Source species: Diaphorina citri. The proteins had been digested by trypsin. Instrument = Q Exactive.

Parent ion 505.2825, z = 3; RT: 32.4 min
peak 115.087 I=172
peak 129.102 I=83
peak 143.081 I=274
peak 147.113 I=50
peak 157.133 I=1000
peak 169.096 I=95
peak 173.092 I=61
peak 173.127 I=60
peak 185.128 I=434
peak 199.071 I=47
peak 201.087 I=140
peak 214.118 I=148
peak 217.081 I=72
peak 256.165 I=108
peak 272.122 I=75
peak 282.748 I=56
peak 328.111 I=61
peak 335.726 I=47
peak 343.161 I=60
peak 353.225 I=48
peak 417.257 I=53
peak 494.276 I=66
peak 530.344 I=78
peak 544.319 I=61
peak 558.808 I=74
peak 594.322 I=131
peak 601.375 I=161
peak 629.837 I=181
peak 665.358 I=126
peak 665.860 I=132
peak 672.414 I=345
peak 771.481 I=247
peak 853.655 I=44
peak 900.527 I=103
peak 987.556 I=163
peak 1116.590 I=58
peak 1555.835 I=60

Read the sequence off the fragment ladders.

The precursor, m/z 505.2825 with charge state 3+, has neutral mass 1512.826 Da.

y fragments, read from the C-terminus, starting with one water and one proton (19.018):
y1 147.113: +128.095 = K
y3 417.257: +270.144 = a gap that could be N + R
y4 530.344: +113.087 = L/I
y5 601.375: +71.031 = A
y6 672.414: +71.039 = A
y7 771.481: +99.067 = V
y8 900.527: +129.046 = E
y9 987.556: +87.029 = S
y10 1116.590: +129.034 = E
Subtract the last y ion from the whole peptide (MH+): 397.24 = a gap, not read here

Beginning at a proton (1.007), read the b ions from the N-terminus:
b2 185.128: +184.121 = a gap that could be A + L/I
b3 256.165: +71.037 = A

From b 256.165, y 1116.590 and the neutral mass: 142.09 = perhaps A + A

These steps get as far as [184.121]A[142.09]ESEVAAL[270.144]K, leaving the gaps open. Any L could be I.

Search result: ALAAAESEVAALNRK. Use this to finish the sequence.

AL accounts for the 184.121 gap (calc. 184.121).
AA accounts for the 142.09 gap (calc. 142.074).
NR accounts for the 270.144 gap (calc. 270.144).
The whole peptide comes to 1512.826 Da, against 1512.826 measured.

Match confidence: confident
Marked peaks: 157.133: a2, 185.128: b2, 672.414: y6, 143.081: internal-AA, 771.481: y7, 629.837: y12++, 115.087: internal-AA-CO, 987.556: y9, 601.375: y5, 214.118: internal-AAA, 201.087: internal-AE, 665.860: y13++ isotope, 594.322: y11++, 665.358: y13++, 256.165: b3, 900.527: y8, 129.102: y1-H2O, 530.344: y4, 272.122: internal-AAE, 558.808: y10++, 217.081: internal-ES, 494.276: y9++, 173.092: internal-AE-CO, 343.161: internal-AAAE, 1116.590: y10, 417.257: y3, 147.113: y1, 199.071: internal-ES-H2O